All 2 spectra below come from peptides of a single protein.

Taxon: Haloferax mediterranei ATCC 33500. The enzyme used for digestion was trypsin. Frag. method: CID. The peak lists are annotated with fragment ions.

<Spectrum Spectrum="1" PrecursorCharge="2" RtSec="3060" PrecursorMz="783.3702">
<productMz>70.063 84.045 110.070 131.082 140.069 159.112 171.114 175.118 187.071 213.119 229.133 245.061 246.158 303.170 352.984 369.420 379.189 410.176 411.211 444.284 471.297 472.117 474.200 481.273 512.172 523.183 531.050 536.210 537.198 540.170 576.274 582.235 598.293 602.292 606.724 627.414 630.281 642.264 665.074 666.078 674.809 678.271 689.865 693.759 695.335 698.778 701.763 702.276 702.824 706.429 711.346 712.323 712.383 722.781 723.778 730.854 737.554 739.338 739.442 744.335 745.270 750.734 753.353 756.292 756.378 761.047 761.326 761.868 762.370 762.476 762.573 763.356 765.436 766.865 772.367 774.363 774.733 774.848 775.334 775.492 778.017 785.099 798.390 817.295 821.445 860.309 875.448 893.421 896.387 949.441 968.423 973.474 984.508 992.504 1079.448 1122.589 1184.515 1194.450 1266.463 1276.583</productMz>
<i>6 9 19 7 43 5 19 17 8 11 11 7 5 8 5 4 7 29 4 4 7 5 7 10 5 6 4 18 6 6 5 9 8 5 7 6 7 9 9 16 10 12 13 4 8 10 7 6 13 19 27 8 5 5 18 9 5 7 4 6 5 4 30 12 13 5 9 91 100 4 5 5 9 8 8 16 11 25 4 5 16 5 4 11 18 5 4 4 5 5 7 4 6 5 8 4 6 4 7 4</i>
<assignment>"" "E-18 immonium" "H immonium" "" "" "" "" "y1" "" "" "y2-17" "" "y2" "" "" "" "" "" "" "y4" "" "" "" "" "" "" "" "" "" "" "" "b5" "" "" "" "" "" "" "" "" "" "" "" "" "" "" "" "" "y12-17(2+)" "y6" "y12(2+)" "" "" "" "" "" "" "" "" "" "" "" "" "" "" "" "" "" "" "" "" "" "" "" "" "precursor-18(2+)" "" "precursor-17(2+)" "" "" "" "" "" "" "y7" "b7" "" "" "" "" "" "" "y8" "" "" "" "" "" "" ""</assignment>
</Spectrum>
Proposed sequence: (carb)-TGENHYDVYVVAR
Posterior probability: 85%
Alternative assignments: nothing close

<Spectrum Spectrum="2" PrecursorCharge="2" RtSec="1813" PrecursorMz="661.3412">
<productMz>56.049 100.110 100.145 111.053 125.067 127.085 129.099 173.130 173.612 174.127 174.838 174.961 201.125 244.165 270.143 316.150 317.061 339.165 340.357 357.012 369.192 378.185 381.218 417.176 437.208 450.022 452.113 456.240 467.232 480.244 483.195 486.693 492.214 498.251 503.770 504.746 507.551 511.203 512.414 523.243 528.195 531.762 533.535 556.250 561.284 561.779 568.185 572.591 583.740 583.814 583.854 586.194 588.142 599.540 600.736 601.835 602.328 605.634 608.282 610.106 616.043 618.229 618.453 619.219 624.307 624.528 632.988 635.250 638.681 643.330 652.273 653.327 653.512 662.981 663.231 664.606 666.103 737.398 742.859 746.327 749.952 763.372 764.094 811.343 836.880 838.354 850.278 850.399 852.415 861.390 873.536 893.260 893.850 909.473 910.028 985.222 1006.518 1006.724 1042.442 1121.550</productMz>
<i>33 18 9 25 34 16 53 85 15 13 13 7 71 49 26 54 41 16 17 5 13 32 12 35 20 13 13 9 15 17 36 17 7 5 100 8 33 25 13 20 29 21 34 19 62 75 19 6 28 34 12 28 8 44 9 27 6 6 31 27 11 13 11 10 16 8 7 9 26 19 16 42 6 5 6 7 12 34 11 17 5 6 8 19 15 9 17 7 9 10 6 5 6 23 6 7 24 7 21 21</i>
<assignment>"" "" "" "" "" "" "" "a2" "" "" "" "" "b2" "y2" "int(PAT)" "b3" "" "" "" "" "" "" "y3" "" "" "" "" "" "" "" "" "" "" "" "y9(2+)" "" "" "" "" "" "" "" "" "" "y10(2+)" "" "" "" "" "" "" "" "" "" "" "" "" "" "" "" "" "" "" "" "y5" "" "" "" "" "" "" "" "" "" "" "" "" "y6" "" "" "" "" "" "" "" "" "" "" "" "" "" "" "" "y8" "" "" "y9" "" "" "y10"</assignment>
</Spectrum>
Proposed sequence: TVDPATLNEHPK
Posterior probability: 99%
Alternative assignments: nothing close

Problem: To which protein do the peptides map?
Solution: Cytochrome C oxidase subunit II (cbaB, I3R352).

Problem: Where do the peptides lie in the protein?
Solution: TVDPATLNEHPK (43-54), TGENHYDVYVVAR (63-75).

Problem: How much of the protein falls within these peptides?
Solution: A total of 25 of 182 residues (14%).